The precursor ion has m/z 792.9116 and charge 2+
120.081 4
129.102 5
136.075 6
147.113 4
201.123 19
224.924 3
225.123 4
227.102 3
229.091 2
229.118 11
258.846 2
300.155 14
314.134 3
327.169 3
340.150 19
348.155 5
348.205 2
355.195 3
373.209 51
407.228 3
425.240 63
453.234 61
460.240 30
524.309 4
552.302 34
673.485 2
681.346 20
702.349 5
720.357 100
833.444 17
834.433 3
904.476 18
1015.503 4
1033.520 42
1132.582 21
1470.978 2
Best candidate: [-17.0265]-QLDIVEALPYSPEK (0.99)
Theoretical neutral mass: 1583.8083 Da | Backbone bonds with an ion: 10 of 13 | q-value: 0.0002 | From protein: Alanine--tRNA ligase (ALA1, A0A2J8DPF8) | Species: Verticillium dahliae | Order not fixed by the main ion series: Q1-L2, P9-Y10, P12-E13
Annotation: y1 +K 147.11 | y3 +PE 373.21 | y4 +S 460.24 | y6 +PY 720.36 | y7 +L 833.44 | y8 +A 904.48 | y9 +E 1033.52 | y10 +V 1132.58 | b2 +[-17.0265]-QL 225.12 | b3 +D 340.15 | b4 +I 453.23 | b5 +V 552.30 | b6 +E 681.35 | y1-H2O 129.10 | y3-H2O 355.20 | y6-H2O 702.35 | y9-H2O 1015.50 | a4 425.24 | a5 524.31 | internal-LD-CO 201.12 | internal-PE 227.10 | internal-LD 229.12 | internal-VEA 300.16 | internal-SPE 314.13 | internal-PYS 348.16 | Y immonium 136.08

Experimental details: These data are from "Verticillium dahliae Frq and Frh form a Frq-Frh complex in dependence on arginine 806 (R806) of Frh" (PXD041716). This one is from Verticillium dahliae JR2. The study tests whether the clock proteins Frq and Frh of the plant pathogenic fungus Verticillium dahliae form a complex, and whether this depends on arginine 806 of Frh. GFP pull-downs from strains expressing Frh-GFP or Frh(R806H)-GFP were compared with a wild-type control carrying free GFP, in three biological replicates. Sample conditions: strain: JR2; material: mycelium; medium: simulated xylem medium; time: 2 days; extract: GFP pull-down eluate. The protease used was trypsin. The experiment used Q Exactive HF as its mass spectrometer. Fragment m/z values are singly charged equivalents where a charge could be assigned, and as recorded otherwise.